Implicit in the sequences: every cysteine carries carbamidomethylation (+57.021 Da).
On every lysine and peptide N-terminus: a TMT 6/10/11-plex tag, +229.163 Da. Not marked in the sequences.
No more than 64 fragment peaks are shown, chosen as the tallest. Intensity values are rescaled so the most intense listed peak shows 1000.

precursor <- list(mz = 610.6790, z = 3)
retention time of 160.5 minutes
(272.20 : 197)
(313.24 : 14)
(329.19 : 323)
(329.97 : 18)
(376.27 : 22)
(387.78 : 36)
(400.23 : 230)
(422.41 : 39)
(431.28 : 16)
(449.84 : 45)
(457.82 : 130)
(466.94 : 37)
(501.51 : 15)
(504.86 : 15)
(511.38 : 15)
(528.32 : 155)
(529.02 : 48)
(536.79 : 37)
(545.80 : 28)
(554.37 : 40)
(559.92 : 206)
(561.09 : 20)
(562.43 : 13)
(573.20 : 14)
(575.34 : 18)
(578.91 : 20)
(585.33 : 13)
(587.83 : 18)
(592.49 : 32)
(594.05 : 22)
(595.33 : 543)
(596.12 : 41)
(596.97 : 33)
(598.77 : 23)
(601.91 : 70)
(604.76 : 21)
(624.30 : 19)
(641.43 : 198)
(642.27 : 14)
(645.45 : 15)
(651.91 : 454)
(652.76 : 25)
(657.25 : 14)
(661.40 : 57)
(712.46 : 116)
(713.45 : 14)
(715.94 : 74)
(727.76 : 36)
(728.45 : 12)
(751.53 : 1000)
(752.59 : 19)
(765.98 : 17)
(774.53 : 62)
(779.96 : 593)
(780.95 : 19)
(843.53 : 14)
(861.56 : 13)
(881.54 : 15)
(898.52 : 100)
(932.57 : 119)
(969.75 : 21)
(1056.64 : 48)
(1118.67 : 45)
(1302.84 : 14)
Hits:
#1 AFNVISAWALQAGPR (high, 99%)
Modifications: only the fixed ones; Elemental formula: C82[13C]4H133N22[15N]O21; Calculated mass: 1829.0151 Da; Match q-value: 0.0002; Protein's organism: Mus musculus
Marked peaks: 272.20 -> y2+, 329.19 -> y3+, 400.23 -> y4+, 528.32 -> y5+, 641.43 -> y6+, 712.46 -> y7+, 898.52 -> y8+, 449.84 -> y8++, 1056.64 -> y10+, 529.02 -> y10++, 661.40 -> b4+, 774.53 -> b5+, 387.78 -> b5++, 861.56 -> b6+, 932.57 -> b7+, 466.94 -> b7++, 1118.67 -> b8+, 559.92 -> b8++, 595.33 -> b9++, 651.91 -> b10++, 715.94 -> b11++, 751.53 -> b12++, 779.96 -> b13++, 457.82 -> b7-H2O++, 604.76 -> prec-H2O+++, 642.27 -> y6+ M+1, 713.45 -> y7+ M+1

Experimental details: Derived from Mus musculus. Conditions of this sample: strain: NIH3T3; material: cell lysate; extract: biotinylated 20(S)-hydroxycholesterol probe pulldown; method: TMT6plex labelling, real-time search. Protease: trypsin. MS2 fragmentation method: CID. Expect fragment mass errors of up to 0.5 m/z.